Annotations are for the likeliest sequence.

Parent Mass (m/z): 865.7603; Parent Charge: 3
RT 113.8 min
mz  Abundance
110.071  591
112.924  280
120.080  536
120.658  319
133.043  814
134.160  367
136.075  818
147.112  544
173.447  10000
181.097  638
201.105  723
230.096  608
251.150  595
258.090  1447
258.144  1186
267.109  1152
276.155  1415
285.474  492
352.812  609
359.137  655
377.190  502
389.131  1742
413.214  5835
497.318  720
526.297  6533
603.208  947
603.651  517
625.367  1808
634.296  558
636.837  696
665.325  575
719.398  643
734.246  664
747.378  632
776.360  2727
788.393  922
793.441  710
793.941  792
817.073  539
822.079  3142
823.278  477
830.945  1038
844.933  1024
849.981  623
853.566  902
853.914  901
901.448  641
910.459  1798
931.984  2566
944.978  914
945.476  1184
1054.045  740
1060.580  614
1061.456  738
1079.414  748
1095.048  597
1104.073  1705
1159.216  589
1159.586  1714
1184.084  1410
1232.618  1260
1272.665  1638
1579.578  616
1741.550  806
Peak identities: 147.112 -> y1 +K | 276.155 -> y2 +E | 413.214 -> y3 +H | 526.297 -> y4 +L | 625.367 -> y5 +V | 776.360 -> y6 +C(triox) | 1159.586 -> y9 +NRL | 1272.665 -> y10 +L | 636.837 -> y10^2 | 793.441 -> y13^2 +SLI | 849.981 -> y14^2 +L | 1104.073 -> y18^2 | 1184.084 -> y19^2 +C(cam) | 1232.618 -> y20^2 +P | 822.079 -> y20^3 | 389.131 -> b3 +MPC(cam) | 734.246 -> b6 +TED | 853.914 -> b14^2 | 910.459 -> b15^2 +L | 258.144 -> y2-H2O | 1079.414 -> b9-H2O | 901.448 -> b15-H2O^2 | 201.105 -> a2 | 230.096 -> internal PC(cam)-CO | 251.150 -> internal LH | 258.090 -> internal PC(cam) | 267.109 -> internal HE | 359.137 -> internal PC(cam)T | 497.318 -> internal ILNR | 603.208 -> internal PC(cam)TED | 110.071 -> imm H | 133.043 -> imm C(cam) | 136.075 -> imm Y | 793.941 -> y13^2 isotope
Peptide call: MPC(cam)TEDYLSLILNRLC(triox)VLHEK
P(correct): 90%
Alternatives: none
PTMs: carbamidomethylation on C3 and trioxidation on C16; Theoretical neutral mass: 2594.2543 Da; Mass error: +1.8 ppm; Bond coverage: 15 of 20; Protein match: Albumin (ALB, P02769); Position in protein: 469-489; Stretches of unproven order: T4-D6, S9-I11, N13-R14

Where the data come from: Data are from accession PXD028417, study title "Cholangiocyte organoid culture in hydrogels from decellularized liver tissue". Material from Homo sapiens was analysed. Sample details: run type: medium control; material: liver extracellular matrix hydrogel without cells; medium: human liver extracellular matrix hydrogel. Peptides were generated by digestion with trypsin. Recorded with HCD fragmentation (instrument: Orbitrap Fusion).